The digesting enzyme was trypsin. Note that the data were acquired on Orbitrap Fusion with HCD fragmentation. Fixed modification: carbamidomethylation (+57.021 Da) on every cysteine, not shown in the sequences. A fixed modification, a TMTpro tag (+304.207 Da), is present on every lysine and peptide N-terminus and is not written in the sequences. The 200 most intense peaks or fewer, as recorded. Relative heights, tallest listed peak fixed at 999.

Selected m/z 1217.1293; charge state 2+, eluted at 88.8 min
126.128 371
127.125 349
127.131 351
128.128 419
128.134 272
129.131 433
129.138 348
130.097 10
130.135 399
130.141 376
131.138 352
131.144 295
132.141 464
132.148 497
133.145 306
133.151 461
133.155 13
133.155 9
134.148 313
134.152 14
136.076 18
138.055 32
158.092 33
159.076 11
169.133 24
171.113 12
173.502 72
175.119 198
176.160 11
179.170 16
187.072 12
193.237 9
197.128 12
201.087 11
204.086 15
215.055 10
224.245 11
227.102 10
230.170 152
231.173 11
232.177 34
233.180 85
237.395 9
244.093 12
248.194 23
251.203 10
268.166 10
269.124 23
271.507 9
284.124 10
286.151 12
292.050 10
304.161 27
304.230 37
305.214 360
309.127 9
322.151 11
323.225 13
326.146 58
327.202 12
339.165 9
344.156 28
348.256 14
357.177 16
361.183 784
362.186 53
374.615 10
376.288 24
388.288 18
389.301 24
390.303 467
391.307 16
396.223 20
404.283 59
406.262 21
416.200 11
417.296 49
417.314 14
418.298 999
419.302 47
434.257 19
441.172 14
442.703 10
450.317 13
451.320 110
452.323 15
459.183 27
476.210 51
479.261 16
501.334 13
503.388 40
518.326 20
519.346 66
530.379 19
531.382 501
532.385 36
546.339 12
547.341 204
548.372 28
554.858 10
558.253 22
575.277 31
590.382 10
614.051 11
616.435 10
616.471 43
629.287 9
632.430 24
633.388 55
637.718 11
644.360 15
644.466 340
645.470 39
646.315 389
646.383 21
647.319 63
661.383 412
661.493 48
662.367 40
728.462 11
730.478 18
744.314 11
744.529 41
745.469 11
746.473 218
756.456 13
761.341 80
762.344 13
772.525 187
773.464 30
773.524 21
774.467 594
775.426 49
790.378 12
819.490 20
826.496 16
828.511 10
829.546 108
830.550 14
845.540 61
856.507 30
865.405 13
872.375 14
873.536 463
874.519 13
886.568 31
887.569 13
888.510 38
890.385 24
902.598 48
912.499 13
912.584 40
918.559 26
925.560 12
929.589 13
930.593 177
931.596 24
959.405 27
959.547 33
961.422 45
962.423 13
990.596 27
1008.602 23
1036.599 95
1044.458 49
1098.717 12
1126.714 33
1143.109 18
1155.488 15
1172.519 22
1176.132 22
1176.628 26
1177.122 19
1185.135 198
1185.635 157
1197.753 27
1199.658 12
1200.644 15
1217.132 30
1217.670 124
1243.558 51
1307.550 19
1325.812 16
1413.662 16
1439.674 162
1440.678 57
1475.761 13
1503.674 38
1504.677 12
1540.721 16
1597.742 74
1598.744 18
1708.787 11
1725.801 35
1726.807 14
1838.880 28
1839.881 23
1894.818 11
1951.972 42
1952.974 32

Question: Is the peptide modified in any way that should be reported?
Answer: Yes. Present: oxidation on M11.

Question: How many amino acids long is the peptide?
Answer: The peptide has 20 residues.

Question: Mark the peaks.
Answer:
175.119: y1
304.161: y2
361.183: y3
476.210: y4
575.277: y5
646.315: y6
761.341: y7
890.385: y8
961.422: y9
1307.550: y12
1503.674: y14
418.298: b1
531.382: b2
644.466: b3
772.525: b4
829.546: b5
930.593: b6
1126.714: b8
1197.753: b9
1325.812: b10
158.092: y1-NH3
286.151: y2-H2O
344.156: y3-NH3
459.183: y4-NH3
558.253: y5-NH3
629.287: y6-NH3
744.314: y7-NH3
872.375: y8-H2O
1044.458: y10-CH4SO
1172.519: y11-CH4SO
1243.558: y12-CH4SO
1439.674: y14-CH4SO
1540.721: y15-CH4SO
1597.742: y16-CH4SO
1725.801: y17-CH4SO
1838.880: y18-CH4SO
1951.972: y19-CH4SO
912.584: b6-H2O
390.303: a1
503.388: a2
616.471: a3
744.529: a4
902.598: a6
1098.717: a8
1185.135: parent-CH4SO 2+
1217.132: parent 2+
159.076: internal GT
169.133: internal PV-CO
171.113: internal VA
187.072: internal DA
197.128: internal PV
201.087: internal AE
268.166: internal PVA
396.223: internal PVAQ
305.214: tag ion
126.128: reporter ion
127.125: reporter ion
127.131: reporter ion
128.128: reporter ion
128.134: reporter ion
129.131: reporter ion
129.138: reporter ion
130.135: reporter ion
130.141: reporter ion
131.138: reporter ion
131.144: reporter ion
132.141: reporter ion
132.148: reporter ion
133.145: reporter ion
133.151: reporter ion
133.155: reporter ion
133.155: reporter ion
134.148: reporter ion
134.152: reporter ion
362.186: y3 isotope
391.307: a1 isotope
419.302: b1 isotope
532.385: b2 isotope
645.470: b3 isotope
647.319: y6 isotope
762.344: y7 isotope
773.524: b4 isotope
830.550: b5 isotope
931.596: b6 isotope
962.423: y9 isotope
1185.635: parent-CH4SO 2+ isotope
1440.678: y14-CH4SO isotope
1504.677: y14 isotope
1598.744: y16-CH4SO isotope
1726.807: y17-CH4SO isotope
1839.881: y18-CH4SO isotope
1952.974: y19-CH4SO isotope

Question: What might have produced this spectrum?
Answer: ILLQGTPVAQM[+15.9949]AEDAVDGER
Reliability: 0.99

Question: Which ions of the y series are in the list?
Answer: y1, y2, y3, y4, y5, y6, y7, y8, y9, y12 and y14.